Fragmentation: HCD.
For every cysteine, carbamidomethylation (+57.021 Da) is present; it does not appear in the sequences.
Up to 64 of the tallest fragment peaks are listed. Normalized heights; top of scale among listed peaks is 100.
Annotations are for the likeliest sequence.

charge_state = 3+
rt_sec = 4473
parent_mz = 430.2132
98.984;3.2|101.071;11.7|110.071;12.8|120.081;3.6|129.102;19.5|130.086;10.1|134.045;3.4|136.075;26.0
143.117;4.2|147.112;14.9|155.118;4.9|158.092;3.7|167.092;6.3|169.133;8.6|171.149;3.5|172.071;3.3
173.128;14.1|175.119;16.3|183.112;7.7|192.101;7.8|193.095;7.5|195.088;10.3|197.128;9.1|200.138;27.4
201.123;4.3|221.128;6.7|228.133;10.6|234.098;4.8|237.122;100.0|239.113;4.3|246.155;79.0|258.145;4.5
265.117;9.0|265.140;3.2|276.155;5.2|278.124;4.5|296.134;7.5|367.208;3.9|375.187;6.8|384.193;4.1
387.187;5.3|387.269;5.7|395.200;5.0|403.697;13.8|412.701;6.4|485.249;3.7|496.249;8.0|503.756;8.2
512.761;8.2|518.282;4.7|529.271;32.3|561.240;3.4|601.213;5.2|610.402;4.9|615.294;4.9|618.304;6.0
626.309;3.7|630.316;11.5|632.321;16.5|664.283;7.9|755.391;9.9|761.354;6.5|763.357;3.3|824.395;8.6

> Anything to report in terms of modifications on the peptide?
No, nothing to report.

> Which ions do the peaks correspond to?
175.119 y1 | 246.155 y2 | 529.271 y5 | 265.140 y5 2+ | 630.316 y6 | 384.193 y7 2+ | 824.395 y8 | 412.701 y8 2+ | 512.761 y10 2+ | 265.117 b2 | 158.092 y1-NH3 | 375.187 y7-H2O 2+ | 403.697 y8-H2O 2+ | 503.756 y10-H2O 2+ | 237.122 a2 | 167.092 internal-GH-CO | 173.128 internal-SI-CO | 183.112 internal-SI-H2O | 195.088 internal-GH | 201.123 internal-SI | 239.113 internal-HT | 258.145 internal-SIG | 278.124 internal-GHT-H2O | 296.134 internal-GHT | 395.200 internal-SIGH | 110.071 imm(H) | 136.075 imm(Y)

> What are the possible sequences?
TYSIGHTPADAR, almost certain

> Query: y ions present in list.
y1, y2, y5, y6, y7, y8 and y10.

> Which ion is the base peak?
Peak m/z 237.122 -> a2: the first 2 residues (TY), charge 1+, minus CO.